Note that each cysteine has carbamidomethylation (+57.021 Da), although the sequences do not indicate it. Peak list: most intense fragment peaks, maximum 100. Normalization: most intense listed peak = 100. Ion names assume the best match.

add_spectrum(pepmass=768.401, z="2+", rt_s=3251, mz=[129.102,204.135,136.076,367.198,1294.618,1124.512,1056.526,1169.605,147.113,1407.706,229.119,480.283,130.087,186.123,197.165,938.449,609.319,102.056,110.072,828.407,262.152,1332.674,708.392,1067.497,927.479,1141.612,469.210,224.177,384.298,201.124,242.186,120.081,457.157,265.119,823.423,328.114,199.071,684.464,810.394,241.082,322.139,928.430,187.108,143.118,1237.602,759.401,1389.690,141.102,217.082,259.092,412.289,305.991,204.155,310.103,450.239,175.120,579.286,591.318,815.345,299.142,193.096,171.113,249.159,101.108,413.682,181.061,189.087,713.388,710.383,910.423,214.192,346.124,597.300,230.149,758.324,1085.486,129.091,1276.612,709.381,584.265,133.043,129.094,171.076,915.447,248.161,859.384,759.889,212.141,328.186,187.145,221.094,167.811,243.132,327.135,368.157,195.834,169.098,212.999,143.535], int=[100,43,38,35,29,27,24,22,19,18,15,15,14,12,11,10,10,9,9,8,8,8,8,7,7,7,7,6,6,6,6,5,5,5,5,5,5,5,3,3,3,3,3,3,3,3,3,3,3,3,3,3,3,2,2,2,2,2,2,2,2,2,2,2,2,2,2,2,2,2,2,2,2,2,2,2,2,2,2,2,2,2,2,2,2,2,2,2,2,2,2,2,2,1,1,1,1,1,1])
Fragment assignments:
101.108 a1+
102.056 immonium E
129.102 y1-H2O+
130.087 y1-NH3+
136.076 immonium Y
143.118 int LG-CO
147.113 y1+
171.113 int LG
186.123 y2-H2O+
187.108 y2-NH3+
193.096 int YG-CO
201.124 int VE-CO
204.135 y2+
214.192 a2+
221.094 int YG
224.177 b2-H2O+
229.119 int VE
242.186 b2+
367.198 y3+
384.298 a4+
412.289 b4+
480.283 y4+
591.318 y5-H2O+
609.319 y5+
708.392 y6+
713.388 b7+
759.401 precursor-H2O++
759.889 precursor-NH3++
810.394 b8-H2O+
823.423 y7+
828.407 b8+
927.479 b9+
938.449 y8+
1056.526 b10+
1067.497 y9+
1124.512 y10+
1141.612 a11+
1169.605 b11+
1237.602 y11+
1276.612 y12-H2O+
1294.618 y12+
1332.674 b12+
1389.690 b13+
1407.706 y13+
Proposed sequence: KLGLGEDDVELYGK, probability 99%
PTMs: none; Chemical formula: C68H110N16O24; Calculated mass: 1534.7879 Da; Matched intensity: 78%; Bonds covered: 13 of 13; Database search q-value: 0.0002; Taxon: Clostridioides difficile; Neutral mass: 1534.787 Da

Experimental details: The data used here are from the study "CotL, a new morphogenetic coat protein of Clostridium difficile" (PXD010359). Sample: Clostridioides difficile 630. Conditions of this sample: strain: 630; material: spores; extract: total spore proteins, urea 8 M. The sample was digested using trypsin. Spectra were recorded on Q Exactive HF using HCD fragmentation.